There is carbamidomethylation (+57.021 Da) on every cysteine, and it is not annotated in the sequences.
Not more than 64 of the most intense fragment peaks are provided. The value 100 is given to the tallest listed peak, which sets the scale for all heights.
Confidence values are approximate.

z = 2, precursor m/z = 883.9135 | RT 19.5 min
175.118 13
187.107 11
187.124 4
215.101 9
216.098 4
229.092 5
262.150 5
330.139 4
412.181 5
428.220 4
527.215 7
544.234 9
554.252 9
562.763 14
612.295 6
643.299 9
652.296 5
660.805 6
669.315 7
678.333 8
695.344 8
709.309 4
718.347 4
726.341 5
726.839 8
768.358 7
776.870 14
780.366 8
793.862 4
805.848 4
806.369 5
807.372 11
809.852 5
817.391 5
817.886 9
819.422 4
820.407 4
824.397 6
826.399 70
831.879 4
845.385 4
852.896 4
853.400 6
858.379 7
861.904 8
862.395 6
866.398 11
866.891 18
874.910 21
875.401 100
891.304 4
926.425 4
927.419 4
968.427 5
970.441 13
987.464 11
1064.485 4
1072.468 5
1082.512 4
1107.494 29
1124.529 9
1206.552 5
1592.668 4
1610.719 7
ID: DVTNNVHYENYRSR (confident, 99%)
Monoisotopic mass: 1765.8132 Da
Mass error: -0.4 ppm
Matched intensity: 73%
Cleavages seen: 11 of 13
Order not shown by the fragments: N10-R12
Ion assignments:
y1 175.12
y2 262.15
y6 824.40
y7 987.46
y8 1124.53
y8++ 562.76
y9++ 612.30
y10++ 669.32
y11++ 726.34
y12++ 776.87
y13++ 826.40
b2 215.10
b5 544.23
b6 643.30
b7 780.37
b9 1072.47
y5-NH3 678.33
y6-NH3 807.37
y7-NH3 970.44
y8-NH3 1107.49
y8-NH3++ 554.25
y9-NH3 1206.55
y10-NH3++ 660.81
y12-NH3++ 768.36
y13-H2O++ 817.39
y13-NH3++ 817.89
b4-H2O 412.18
b5-NH3 527.22
a2 187.11
parent-H2O++ 874.91
parent-NH3++ 875.40
internal TN 216.10
internal NN 229.09
internal TNN 330.14

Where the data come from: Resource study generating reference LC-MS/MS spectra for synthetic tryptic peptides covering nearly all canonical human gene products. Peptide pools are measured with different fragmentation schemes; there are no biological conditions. Conditions of this sample: run type: standard. The fragmentation method was HCD. No biological sample was used; the peptides were synthesised.